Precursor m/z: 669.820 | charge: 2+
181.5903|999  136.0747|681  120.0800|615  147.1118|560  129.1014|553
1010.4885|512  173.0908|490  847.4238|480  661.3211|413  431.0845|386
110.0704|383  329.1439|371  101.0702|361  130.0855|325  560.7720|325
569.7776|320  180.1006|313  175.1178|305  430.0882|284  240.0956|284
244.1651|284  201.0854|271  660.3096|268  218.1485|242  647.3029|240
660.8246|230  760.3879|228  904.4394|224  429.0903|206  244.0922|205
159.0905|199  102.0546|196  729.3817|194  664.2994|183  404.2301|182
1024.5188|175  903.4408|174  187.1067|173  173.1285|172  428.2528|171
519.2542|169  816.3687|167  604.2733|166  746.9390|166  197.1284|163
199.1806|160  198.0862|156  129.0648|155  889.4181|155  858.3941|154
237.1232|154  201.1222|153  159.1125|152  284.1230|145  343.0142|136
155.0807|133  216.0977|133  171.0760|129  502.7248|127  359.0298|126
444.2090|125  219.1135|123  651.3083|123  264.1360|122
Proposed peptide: AEQYSIQDWAK 0.99
Calculated mass: 1337.6252 Da | Explained intensity: 42% | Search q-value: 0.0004 | From protein: Apolipoprotein B-100 (APOB, P04114) | Taxon: Homo sapiens | Precursor neutral mass: 1337.625 Da
Marked peaks: 101.0702 = imm. Q; 102.0546 = imm. E; 129.1014 = y1-H2O; 130.0855 = y1-NH3; 136.0747 = imm. Y; 147.1118 = y1; 159.0905 = imm. W; 173.0908 = a2; 201.0854 = b2; 201.1222 = y2-NH3; 218.1485 = y2; 329.1439 = b3; 404.2301 = y3; 444.2090 = internal-SIQD; 519.2542 = y4; 560.7720 = y9-H2O 2+; 569.7776 = y9 2+; 647.3029 = y5; 760.3879 = y6; 847.4238 = y7; 1010.4885 = y8

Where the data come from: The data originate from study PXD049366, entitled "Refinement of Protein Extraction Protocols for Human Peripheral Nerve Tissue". Sample organism: Homo sapiens. Methods study comparing protein extraction protocols for fresh-frozen human sural nerve tissue: 8 M urea versus RIPA buffer, homogenised by Bioruptor sonication or Bullet Blender, plus a combined RIPA-then-urea Bullet Blender protocol. The combined protocol was also applied to different tissue amounts (0.6 to 10 mg) from the same nerve to find the minimum input giving consistent protein identification. Sample conditions: material: sural nerve tissue, fresh frozen; extract: RIPA buffer then 8 M urea, Bullet Blender; dose: 10000 µg tissue. The digesting enzyme was trypsin. Acquisition: HCD on Orbitrap Eclipse.